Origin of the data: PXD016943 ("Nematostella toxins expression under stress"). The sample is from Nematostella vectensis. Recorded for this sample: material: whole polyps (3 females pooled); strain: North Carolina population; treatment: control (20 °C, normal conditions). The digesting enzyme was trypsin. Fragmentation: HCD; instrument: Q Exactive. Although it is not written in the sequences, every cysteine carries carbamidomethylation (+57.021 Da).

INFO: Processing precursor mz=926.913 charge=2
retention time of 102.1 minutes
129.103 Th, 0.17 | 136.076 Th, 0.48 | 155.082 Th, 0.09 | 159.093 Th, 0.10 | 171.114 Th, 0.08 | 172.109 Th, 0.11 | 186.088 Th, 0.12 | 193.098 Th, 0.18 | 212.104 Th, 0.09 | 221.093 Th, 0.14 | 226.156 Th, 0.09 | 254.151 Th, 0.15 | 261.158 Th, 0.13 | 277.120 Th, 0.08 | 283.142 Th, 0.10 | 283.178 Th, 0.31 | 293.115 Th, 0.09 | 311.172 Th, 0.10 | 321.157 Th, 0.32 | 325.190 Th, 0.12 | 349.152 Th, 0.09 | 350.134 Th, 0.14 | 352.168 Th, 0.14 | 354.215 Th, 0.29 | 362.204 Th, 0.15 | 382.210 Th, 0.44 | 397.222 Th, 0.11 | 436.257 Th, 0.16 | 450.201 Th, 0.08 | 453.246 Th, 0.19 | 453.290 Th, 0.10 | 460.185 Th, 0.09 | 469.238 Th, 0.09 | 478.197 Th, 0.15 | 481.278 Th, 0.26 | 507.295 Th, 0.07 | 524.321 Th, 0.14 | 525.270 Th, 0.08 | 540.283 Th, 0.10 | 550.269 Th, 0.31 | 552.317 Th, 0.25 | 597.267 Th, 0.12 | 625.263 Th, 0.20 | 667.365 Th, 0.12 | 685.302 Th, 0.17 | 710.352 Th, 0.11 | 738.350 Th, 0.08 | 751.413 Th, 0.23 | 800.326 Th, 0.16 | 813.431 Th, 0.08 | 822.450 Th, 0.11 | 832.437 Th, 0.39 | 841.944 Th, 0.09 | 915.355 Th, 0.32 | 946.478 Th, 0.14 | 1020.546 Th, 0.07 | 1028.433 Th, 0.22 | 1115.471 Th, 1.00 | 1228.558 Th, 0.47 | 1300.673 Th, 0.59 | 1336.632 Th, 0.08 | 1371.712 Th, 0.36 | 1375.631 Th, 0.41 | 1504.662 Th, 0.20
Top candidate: GAGYEFISIDDCYTNK - secure, 99%
Theoretical neutral mass: 1851.7985 Da; Protein: Alpha-galactosidase (NEMVEDRAFT_v1g170108, A7SFR2); Protein's organism: Nematostella vectensis; Observed mass: 1851.811 Da
Explained peaks:
1115.471 y9+
136.076 imm(Y)
1228.558 y10+
1375.631 y11+
915.355 y7+
321.157 a4+
1028.433 y8+
625.263 b6+
1504.662 y12+
685.302 y5+
129.103 y1-H2O+
800.326 y6+
478.197 b5+
362.204 y3+
350.134 GYE internal
261.158 y2+
186.088 b3+
597.267 a6+
710.352 a7+
349.152 b4+
460.185 b5-H2O+
450.201 a5+
525.270 y4+
738.350 b7+